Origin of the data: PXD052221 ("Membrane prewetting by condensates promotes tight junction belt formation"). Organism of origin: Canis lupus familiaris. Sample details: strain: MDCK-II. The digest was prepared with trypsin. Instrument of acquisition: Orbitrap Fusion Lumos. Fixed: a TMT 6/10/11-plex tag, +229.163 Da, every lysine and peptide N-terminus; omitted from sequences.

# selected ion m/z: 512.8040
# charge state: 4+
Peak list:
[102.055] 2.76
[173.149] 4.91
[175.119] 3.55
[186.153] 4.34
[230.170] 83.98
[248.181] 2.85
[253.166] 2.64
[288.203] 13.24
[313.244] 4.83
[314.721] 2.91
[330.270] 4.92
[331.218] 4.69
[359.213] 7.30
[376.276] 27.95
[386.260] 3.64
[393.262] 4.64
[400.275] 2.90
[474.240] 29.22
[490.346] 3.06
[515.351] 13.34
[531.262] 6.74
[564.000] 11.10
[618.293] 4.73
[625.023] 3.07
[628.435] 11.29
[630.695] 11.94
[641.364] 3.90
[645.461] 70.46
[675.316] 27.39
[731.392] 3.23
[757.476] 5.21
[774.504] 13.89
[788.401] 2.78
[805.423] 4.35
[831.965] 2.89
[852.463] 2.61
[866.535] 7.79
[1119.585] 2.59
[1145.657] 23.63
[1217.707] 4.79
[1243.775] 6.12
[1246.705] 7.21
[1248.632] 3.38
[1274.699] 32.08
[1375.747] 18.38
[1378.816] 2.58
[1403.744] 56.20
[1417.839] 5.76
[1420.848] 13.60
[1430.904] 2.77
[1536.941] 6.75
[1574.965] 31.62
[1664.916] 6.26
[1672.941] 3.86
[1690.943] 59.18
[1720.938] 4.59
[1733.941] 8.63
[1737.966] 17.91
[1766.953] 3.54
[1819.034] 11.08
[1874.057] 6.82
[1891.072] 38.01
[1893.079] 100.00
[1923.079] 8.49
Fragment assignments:
y1 +K 376.276
y3 +LR 645.461
y4 +E 774.504
y8 1430.904
y10 +GS 1574.965
y11(3+) +D 564.000
b1 +E 359.213
b2 +D 474.240
b3 +G 531.262
b4 +S 618.293
b5 +G 675.316
b6 +L 788.401
b7 +K 1145.657
b8 +E 1274.699
b9 +E 1403.744
b11 +LR 1672.941
y2-17 515.351
y3-17 628.435
y3-17(2+) 314.721
y4-17 757.476
y6-17 1243.775
a1 331.218
a8 1246.705
a9 1375.747
imm. E 102.055
cleaved tag 230.170
ID: EDGSGLKEELRK (high, 99%)
Modifications: only the fixed ones
Chemical formula: C80[13C]12H157N20[15N]3O28
Calculated mass: 2047.1882 Da
Precursor mass error: -0.6 ppm
Share of listed intensity explained: 56%
Cleavages seen: 10 of 11
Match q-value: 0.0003
Protein match: Glutathione-dependent dehydroascorbate reductase (GSTO1, A0A8C0TQH7)
Residues: 280-291
Taxon: Canis lupus
Order not fixed by the main ion series: L10-R11